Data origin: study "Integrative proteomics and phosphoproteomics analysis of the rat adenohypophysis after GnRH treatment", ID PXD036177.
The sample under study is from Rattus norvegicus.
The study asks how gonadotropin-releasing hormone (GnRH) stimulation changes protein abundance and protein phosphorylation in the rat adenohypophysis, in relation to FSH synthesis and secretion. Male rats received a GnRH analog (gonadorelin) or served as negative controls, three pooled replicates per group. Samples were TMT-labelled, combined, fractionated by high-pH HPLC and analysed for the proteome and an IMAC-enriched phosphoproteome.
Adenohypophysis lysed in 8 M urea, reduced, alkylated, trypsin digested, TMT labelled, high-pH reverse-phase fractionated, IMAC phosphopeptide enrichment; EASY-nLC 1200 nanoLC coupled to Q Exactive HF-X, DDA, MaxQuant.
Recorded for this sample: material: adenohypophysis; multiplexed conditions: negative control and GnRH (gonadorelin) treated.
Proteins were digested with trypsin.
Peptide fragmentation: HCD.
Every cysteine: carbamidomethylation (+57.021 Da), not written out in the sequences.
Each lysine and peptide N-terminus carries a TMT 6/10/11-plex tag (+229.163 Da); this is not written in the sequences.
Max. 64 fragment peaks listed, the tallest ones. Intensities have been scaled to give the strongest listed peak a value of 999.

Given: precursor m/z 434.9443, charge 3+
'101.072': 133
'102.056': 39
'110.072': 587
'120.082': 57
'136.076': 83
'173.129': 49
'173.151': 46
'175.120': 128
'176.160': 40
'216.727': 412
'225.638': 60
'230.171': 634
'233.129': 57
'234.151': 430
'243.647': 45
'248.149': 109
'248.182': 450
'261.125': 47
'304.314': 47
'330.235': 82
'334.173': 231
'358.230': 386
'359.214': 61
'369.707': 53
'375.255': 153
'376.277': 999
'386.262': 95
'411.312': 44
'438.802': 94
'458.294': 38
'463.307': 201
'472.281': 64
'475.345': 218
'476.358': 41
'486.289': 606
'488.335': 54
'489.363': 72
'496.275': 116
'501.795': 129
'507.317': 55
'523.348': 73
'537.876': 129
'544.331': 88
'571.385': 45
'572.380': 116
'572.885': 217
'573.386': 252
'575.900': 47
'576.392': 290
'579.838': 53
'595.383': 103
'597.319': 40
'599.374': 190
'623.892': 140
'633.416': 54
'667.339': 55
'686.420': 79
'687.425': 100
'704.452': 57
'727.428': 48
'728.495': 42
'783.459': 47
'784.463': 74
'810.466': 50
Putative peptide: QQLQTVK
Estimated confidence: very strong
PTMs: only the fixed ones | Bonds covered: 6 of 6 | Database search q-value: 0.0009 | Protein: Calcium-dependent secretion activator 1 (Cadps, Q62717) | Measured neutral mass: 1301.811 Da | Residues the ladder does not order: none
Ions assigned:
y1: 376.277
intact tag: 230.171
b2: 486.289
b1: 358.230
y3: 576.392
y2: 475.345
b3: 599.374
Q immonium: 101.072
y4-NH3: 687.425
a1: 330.235
y4: 704.452
b5-H2O: 810.466
b4: 727.428
a2: 458.294